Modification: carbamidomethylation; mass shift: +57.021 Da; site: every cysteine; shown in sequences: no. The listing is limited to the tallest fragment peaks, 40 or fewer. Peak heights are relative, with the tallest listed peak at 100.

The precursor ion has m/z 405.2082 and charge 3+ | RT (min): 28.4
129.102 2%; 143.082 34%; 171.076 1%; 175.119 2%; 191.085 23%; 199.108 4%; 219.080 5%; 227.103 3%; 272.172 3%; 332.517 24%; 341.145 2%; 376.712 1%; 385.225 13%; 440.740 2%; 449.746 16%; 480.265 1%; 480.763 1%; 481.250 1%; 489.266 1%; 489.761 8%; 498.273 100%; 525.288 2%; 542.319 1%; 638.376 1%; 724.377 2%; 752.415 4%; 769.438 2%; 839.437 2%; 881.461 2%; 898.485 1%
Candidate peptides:
#1 SMPENLNRPR: near certain
Mass error: -0.5 ppm
Explained intensity: 84%
Organism: Homo sapiens
Measured neutral mass: 1212.603 Da
Residues the ladder does not order: S1-M2, N5-L6, N7-R8
Marked peaks: 175.12 = y(1) +R | 272.17 = y(2) +P | 542.32 = y(4) +NR | 769.44 = y(6) +NL | 385.23 = y(6)++ | 898.49 = y(7) +E | 449.75 = y(7)++ | 498.27 = y(8)++ +P | 332.52 = y(8)+++ | 219.08 = b(2) +SM | 525.29 = y(4)-NH3 | 638.38 = y(5)-NH3 | 752.42 = y(6)-NH3 | 376.71 = y(6)-NH3++ | 881.46 = y(7)-NH3 | 440.74 = y(7)-H2O++ | 489.27 = y(8)-H2O++ | 489.76 = y(8)-NH3++ | 191.09 = a(2) | 199.11 = internal PE-CO | 227.10 = internal PE | 341.15 = internal PEN | 724.38 = internal PENLNR

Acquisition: The sample was sourced from Homo sapiens. How were the ions fragmented? By HCD.